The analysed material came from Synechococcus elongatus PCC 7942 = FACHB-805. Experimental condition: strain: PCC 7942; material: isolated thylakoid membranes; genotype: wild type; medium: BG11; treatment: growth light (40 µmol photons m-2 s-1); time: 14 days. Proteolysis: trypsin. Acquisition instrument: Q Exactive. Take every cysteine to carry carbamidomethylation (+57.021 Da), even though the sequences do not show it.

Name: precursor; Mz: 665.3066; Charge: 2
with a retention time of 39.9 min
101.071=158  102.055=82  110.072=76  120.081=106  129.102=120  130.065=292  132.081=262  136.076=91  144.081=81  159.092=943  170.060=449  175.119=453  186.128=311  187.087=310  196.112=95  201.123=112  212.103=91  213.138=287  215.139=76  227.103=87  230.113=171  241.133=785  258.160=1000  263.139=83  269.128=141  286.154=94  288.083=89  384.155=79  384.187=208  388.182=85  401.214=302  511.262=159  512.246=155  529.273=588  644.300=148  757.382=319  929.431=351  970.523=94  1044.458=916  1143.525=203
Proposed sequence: WVDGDLDQPER
Probability: 0.99
Modified residues: none
Elemental formula: C57H84N16O21
Error: -0.8 ppm
Share of listed intensity explained: 60%
Precursor neutral mass: 1328.599 Da
Cleavage: one end was not made by the enzyme
Peak annotations:
| m/z | ion |
|---|---|
| 258.160 | a2+ |
| 159.092 | Imm-W |
| 1044.458 | y9+ |
| 529.273 | y4+ |
| 175.119 | y1+ |
| 929.431 | y8+ |
| 757.382 | y6+ |
| 401.214 | y3+ |
| 384.187 | y3-NH3+ |
| 1143.525 | y10+ |
| 511.262 | y4-H2O+ |
| 101.071 | Imm-Q |
| 512.246 | y4-NH3+ |
| 644.300 | y5+ |
| 286.154 | b2+ |
| 288.083 | int DGD |
| 227.103 | int PE |
| 102.055 | Imm-E |